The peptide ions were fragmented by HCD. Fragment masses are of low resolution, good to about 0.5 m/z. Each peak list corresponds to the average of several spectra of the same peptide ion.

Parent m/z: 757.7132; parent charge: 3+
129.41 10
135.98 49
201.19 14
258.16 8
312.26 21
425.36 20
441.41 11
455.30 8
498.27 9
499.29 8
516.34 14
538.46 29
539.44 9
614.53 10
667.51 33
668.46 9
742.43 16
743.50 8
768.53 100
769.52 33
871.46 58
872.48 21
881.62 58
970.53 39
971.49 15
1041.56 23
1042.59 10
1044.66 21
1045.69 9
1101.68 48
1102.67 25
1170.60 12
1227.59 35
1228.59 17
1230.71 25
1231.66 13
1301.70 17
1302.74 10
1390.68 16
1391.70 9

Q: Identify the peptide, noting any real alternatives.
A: KGDNTPEEVAEGYLTELIHR
Probability correct: 99%
Runners-up: n/a

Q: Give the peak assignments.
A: 312.26 (y2); 425.36 (y3); 538.46 (y4); 667.51 (y5); 768.53 (y6); 881.62 (y7); 441.41 (y7(2+)); 1044.66 (y8); 1101.68 (y9); 1230.71 (y10); 1301.70 (y11); 516.34 (b5); 742.43 (b7); 871.46 (b8); 970.53 (b9); 1041.56 (b10); 1170.60 (b11); 1227.59 (b12); 614.53 (b12(2+)); 1390.68 (b13); 498.27 (b5-H2O); 135.98 (immonium Y); 539.44 (y4+i); 668.46 (y5+i); 743.50 (b7+i); 769.52 (y6+i); 872.48 (b8+i); 971.49 (b9+i); 1042.59 (b10+i); 1045.69 (y8+i); 1102.67 (y9+i); 1228.59 (b12+i); 1231.66 (y10+i); 1302.74 (y11+i); 1391.70 (b13+i)

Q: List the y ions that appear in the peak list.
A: y2, y3, y4, y5, y6, y7, y8, y9, y10 and y11.

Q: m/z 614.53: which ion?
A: The ion b12(2+) accounts for m/z 614.53: the first 12 residues (KGDNTPEEVAEG), charge 2+.

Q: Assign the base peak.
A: Peak m/z 768.53 -> y6: the last 6 residues (TELIHR), charge 1+.